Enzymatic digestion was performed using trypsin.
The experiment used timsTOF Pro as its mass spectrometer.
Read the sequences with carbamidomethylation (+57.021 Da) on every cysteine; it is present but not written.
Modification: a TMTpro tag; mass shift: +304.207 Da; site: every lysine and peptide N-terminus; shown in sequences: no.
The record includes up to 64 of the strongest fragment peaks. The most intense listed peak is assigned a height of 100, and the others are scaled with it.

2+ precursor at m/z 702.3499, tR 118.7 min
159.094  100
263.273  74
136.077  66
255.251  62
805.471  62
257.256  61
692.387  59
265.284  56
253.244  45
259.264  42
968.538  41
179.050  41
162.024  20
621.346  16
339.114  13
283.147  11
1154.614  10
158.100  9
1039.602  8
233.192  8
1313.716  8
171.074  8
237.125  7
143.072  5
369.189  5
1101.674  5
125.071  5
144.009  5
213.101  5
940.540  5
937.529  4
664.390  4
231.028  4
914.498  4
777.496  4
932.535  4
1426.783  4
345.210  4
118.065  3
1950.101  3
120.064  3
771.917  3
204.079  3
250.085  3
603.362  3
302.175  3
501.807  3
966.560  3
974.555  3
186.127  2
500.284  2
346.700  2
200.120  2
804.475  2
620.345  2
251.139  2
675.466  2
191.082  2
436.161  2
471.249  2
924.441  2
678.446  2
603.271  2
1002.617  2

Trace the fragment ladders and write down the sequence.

Since the precursor at m/z 702.3499 has charge 2+, its neutral mass is 1402.685 Da.

The y-ion series, read from the C-terminus, with a start of 19.018 (water plus a proton):
y1 179.050: +160.032 = C(+57.02)
y2 250.085: +71.035 = A
y3 436.161: +186.076 = W
Going from the last y ion to the whole peptide (MH+): 967.53 = a stretch that the mass alone does not identify

b ladder, starting at 1.007 for a proton, read from the N-terminus:
b ion 621.346: +620.339 = a gap that may be C(+57.02) + R, after taking off the terminal +304.21 (this step gives no order)
b ion 692.387: +71.041 = A
b ion 805.471: +113.084 = L/I
b ion 968.538: +163.067 = Y
b ion 1154.614: +186.076 = W
From the final b ion to the full peptide (MH+, water subtracted): 231.07 = a gap that may be A + C(+57.02) (this step gives no order)

Combined: <gap 620.339>ALYWAC. These steps give only the mass of each gap. I and L are not distinguished.

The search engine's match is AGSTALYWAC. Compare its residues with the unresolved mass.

(+304.21)-AGST weighs 620.345, for the gap of 620.339.
Whole peptide: calculated 1402.688 Da, measured 1402.685.

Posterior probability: 0.99
Fragment annotation: {"136.077": "immonium Y", "159.094": "immonium W", "179.050": "y1+", "250.085": "y2+", "436.161": "y3+", "621.346": "b4+", "664.390": "a5+", "692.387": "b5+", "805.471": "b6+", "940.540": "a7+", "968.538": "b7+", "1154.614": "b8+"}